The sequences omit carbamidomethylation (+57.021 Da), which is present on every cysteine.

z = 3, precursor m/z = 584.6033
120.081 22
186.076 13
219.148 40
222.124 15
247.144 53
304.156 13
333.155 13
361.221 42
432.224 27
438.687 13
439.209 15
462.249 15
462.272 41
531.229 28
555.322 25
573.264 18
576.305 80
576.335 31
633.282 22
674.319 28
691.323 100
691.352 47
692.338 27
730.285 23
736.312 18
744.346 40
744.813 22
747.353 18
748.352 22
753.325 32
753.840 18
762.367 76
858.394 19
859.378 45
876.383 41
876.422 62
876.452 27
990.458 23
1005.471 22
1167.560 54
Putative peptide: VFGQSNNENADNTSVR 99%
Modifications: none; Formula: C70H110N24O29; Theoretical neutral mass: 1750.7871 Da; Precursor error: +0.6 ppm; Share of listed intensity explained: 61%; Cleavages seen: 9 of 15; Species: Fasciola hepatica; Measured neutral mass: 1750.788 Da; Residues the ladder does not order: V1-F2, G3-Q4, S5-N7, S14-R16
Peak labels: 120.081 is F immonium; 219.148 is a2; 247.144 is b2; 333.155 is internal-FGQ; 361.221 is y3; 432.224 is b4; 462.272 is y4; 576.305 is y5; 674.319 is y6-NH3; 691.323 is y6; 744.813 is y14-NH3 2+; 747.353 is b7; 753.325 is y14 2+; 762.367 is y7; 858.394 is y8-H2O; 859.378 is y8-NH3; 876.383 is b8; 876.422 is y8; 1005.471 is y9

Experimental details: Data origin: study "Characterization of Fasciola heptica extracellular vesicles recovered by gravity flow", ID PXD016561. This sample is of Fasciola hepatica origin. Extracellular vesicles from 5 h adult worm excretory-secretory culture, concentrated by gravity flow dialysis (1000 kDa) and 0.2 µm filtered; in-solution trypsin digestion, C18 stage tip, nanoLC-ESI-MS/MS on Orbitrap Fusion, Mascot/Scaffold search. Conditions of this sample: material: extracellular vesicles from excretory-secretory products; time: adult stage, 5 h culture; extract: gravity flow dialysis isolation. Proteins were cut into peptides with trypsin.